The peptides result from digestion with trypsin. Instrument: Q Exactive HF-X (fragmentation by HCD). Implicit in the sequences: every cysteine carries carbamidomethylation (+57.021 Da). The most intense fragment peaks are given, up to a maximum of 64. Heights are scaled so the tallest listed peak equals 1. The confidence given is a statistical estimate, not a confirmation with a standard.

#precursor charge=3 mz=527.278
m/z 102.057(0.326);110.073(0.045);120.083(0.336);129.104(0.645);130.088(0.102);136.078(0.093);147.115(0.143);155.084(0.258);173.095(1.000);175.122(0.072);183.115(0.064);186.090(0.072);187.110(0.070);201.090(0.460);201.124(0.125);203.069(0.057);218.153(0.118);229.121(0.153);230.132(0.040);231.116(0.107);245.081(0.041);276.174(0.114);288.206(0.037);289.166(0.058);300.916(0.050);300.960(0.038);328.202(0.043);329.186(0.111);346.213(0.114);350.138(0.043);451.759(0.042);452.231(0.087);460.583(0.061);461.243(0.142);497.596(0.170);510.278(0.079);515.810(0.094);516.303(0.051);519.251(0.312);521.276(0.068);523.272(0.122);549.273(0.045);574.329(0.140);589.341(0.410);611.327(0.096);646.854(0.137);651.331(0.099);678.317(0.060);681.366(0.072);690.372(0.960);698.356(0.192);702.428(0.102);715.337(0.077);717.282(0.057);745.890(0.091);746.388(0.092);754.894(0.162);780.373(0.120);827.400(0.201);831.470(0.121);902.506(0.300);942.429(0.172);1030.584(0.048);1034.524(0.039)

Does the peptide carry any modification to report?
No modifications to list.

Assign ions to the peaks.
102.06 -> immonium E, 120.08 -> immonium F, 129.10 -> y1-H2O, 130.09 -> y1-NH3, 147.12 -> y1, 173.10 -> a2, 201.09 -> b2, 201.12 -> y2-NH3, 203.07 -> int. SD, 218.15 -> y2, 276.17 -> int. FK, 328.20 -> y3-H2O, 329.19 -> y3-NH3, 346.21 -> y3, 350.14 -> int. SDF, 451.76 -> y8(2+), 460.58 -> y12(3+), 461.24 -> y4, 515.81 -> y9(2+), 521.28 -> prec-H2O(3+), 574.33 -> y5, 589.34 -> y10(2+), 646.85 -> y11(2+), 678.32 -> b6, 681.37 -> y12-H2O(2+), 690.37 -> y12(2+), 702.43 -> y6, 745.89 -> y13-H2O(2+), 746.39 -> y13-NH3(2+), 754.89 -> y13(2+), 831.47 -> y7, 902.51 -> y8

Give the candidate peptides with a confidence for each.
AESDFKAEKLDQAK [99%]
Probably co-isolated: LDESTTAYR/2 at m/z 528.26, with 175.12 -> y1, 229.12 -> b2, 510.28 -> y4, 611.33 -> y5, 698.36 -> y6, 827.40 -> y7, 942.43 -> y8